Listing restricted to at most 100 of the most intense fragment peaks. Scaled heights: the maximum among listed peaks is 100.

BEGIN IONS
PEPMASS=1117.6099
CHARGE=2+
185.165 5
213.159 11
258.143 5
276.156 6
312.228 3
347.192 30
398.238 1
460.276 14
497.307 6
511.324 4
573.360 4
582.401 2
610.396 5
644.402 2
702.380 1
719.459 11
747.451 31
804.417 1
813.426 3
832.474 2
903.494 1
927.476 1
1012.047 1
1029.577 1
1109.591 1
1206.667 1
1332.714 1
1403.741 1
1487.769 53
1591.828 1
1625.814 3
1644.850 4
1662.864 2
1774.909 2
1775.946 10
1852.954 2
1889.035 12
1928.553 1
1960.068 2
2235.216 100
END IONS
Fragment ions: 1487.769: y15, 747.451: b8, 347.192: y3, 460.276: y4, 719.459: a8, 213.159: b2, 497.307: b6, 276.156: y2, 185.165: a2, 258.143: y2-H2O, 610.396: b7, 573.360: y5, 312.228: b3, 644.402: y6, 832.474: y8, 1029.577: b11
Best candidate: IVVAGGLHPGQSTNATSALIAEK
Match confidence: very strong, 99%
Modified residues: none; Calculated monoisotopic mass: 2233.2066 Da; Mass error: -0.6 ppm; Backbone bonds with an ion: 12 of 22; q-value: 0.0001; Precursor neutral mass: 2233.205 Da

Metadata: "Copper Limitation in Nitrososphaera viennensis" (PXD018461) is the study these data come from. The sample was sourced from Nitrososphaera viennensis EN76. Sample details: strain: EN76; material: cells; treatment: copper limitation (TETA chelator); time: 13 days; extract: TRIzol protein extract. The sample was digested using trypsin. Data were collected on Q Exactive Plus. The software merged each recognised isotope cluster into one peak at charge 1.